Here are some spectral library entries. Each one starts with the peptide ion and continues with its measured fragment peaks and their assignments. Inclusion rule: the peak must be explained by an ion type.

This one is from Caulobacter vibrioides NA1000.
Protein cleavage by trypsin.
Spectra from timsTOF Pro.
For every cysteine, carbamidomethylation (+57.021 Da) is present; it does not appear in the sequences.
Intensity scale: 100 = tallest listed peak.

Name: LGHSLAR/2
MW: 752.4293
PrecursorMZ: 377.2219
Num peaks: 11
229.127 4 y2-NH3
246.158 5 y2
283.164 6 y5-H2O++
359.241 8 y3
395.203 8 b4
446.272 100 y4
565.320 2 y5-H2O
566.302 7 y5-NH3
583.334 18 y5
623.327 4 y6-NH3
640.353 43 y6
Match probability: 99%

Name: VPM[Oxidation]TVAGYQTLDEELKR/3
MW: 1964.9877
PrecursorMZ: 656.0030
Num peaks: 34
346.145 6 PM[Oxidation]T internal
416.297 5 y3
427.202 2 b4-H2O
445.212 7 b4
493.263 3 y8-H2O++
502.277 5 y8++
502.776 6 y8++ 13C
516.249 4 PM[Oxidation]TVA internal
526.277 3 b5-H2O
545.342 11 y4
615.315 7 b6
647.839 3 y10++
654.325 4 b7-H2O
672.339 18 b7
674.387 16 y5
789.413 39 y6
807.403 4 a8
808.409 4 a8 13C
817.397 3 b8-H2O
835.405 6 b8
902.496 31 y7
924.959 3 y16-H2O++
1003.539 20 y8
1064.513 8 b10
1177.607 2 b11
1351.683 8 y11
1404.703 4 y12-H2O
1422.724 16 y12
1521.795 7 y13
1622.842 13 y14
1802.940 14 y16-CH4SO
1848.916 17 y16-H2O
1866.930 100 y16
1965.998 52 precursor
Match probability: 99%

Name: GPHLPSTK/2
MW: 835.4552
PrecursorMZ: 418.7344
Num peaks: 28
223.155 13 HL-CO internal
230.152 3 y2-H2O
235.120 6 PH internal
248.157 11 y2
251.149 13 HL internal
274.128 40 b3-H2O
292.140 34 b3
317.178 4 y3-H2O
332.693 3 y6-H2O++
335.190 14 y3
348.203 6 PHL internal
377.229 19 a4
390.226 10 y7++
399.224 3 LPST internal
405.224 32 b4
414.235 16 y4-H2O
432.247 100 y4
474.283 4 a5
502.275 3 b5
527.316 9 y5-H2O
545.327 29 y5
571.294 7 b6-H2O
589.309 2 b6
662.359 8 a7
672.348 3 b7-H2O
682.387 26 y6
690.353 6 b7
779.440 7 y7
Match probability: 99%